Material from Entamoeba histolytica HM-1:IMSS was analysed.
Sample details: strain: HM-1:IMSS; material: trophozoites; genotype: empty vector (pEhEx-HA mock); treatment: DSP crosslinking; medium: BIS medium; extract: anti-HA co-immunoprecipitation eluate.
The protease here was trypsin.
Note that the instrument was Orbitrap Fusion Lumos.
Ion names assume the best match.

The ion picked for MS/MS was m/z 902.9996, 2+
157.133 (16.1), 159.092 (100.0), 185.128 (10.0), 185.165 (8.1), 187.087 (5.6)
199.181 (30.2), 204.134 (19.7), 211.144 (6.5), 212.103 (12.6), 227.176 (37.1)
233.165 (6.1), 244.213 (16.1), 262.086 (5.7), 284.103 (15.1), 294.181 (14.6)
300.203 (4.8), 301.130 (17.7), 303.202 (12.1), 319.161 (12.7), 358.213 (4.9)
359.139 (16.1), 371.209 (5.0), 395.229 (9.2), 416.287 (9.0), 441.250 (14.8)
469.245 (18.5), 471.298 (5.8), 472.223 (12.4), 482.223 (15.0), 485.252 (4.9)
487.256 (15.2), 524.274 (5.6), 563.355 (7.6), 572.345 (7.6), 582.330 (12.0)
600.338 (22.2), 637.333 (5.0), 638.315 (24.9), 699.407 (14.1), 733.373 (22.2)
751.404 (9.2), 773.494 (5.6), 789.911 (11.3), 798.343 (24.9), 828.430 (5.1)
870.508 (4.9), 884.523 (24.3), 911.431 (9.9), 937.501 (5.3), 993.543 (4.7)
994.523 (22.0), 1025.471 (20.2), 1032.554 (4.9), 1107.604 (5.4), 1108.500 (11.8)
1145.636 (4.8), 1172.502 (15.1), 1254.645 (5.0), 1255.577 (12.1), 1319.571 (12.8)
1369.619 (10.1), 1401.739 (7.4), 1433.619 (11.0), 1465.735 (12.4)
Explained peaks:
y2	204.134
y3	319.161
y4	482.223
y6	638.315
y7	751.404
y9	937.501
y10	994.523
y11	1107.604
y12	1254.645
y14	1465.735
y14++	733.373
y15++	789.911
b2	227.176
y14-CH4SO	1401.739
a2	199.181
int(PNM(ox))	359.139
int(LPNM(ox))	472.223
Peptide: IILPNM(ox)IGSVIGVYN(deam)GK
Match probability: 0.99
Modified residues: oxidation on M6 and deamidation on N15
Calculated monoisotopic mass: 1803.9805 Da
Error: +2.3 ppm
Matched intensity: 31%
Measured neutral mass: 1803.985 Da
Order not shown by the fragments: P4-N5, S9-V10, G12-V13, G16-K17